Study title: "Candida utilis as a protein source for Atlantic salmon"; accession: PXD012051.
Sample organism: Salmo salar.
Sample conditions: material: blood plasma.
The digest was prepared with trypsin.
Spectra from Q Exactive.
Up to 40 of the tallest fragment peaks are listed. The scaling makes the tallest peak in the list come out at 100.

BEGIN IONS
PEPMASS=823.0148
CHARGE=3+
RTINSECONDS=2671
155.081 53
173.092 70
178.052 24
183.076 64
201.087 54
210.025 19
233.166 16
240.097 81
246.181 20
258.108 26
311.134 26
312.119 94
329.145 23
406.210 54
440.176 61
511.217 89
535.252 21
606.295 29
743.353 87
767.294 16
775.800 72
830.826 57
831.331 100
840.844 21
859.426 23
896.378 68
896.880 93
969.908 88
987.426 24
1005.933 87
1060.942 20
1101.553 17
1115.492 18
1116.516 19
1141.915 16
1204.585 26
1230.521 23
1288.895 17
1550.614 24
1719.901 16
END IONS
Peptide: EAEQAFLQC[Carbamidomethyl]C[Carbamidomethyl]DKEDHAEC[Carbamidomethyl]VK
Conf.: 98%
Alternatives: none in contention
Molecular formula: C100H155N29O38S3; Calculated mass: 2466.0250 Da; Bonds covered: 11 of 19; Organism: Salmo salar; Residues the ladder does not order: E1-A2, E3-A5, L7-Q8, D11-K12, E13-D14, V19-K20
Fragment assignments: 831.33 -> y(13)-NH3++ | 312.12 -> b(3)-H2O | 896.88 -> y(14)++ M+1 | 511.22 -> b(5)-H2O | 969.91 -> y(15)++ | 743.35 -> y(6) | 240.10 -> internal EQ-H2O | 775.80 -> y(12)++ | 173.09 -> a(2) | 896.38 -> y(14)++ | 183.08 -> b(2)-H2O | 440.18 -> b(4)-H2O | 830.83 -> y(13)-H2O++ | 201.09 -> b(2) | 406.21 -> y(3) | 606.30 -> y(5) | 311.13 -> internal AEQ-H2O | 258.11 -> internal EQ | 1550.61 -> y(12) | 987.43 -> y(8) | 329.15 -> internal AEQ | 1230.52 -> y(10) | 535.25 -> y(4) | 246.18 -> y(2) | 1060.94 -> y(17)-NH3++ | 767.29 -> y(12)-NH3++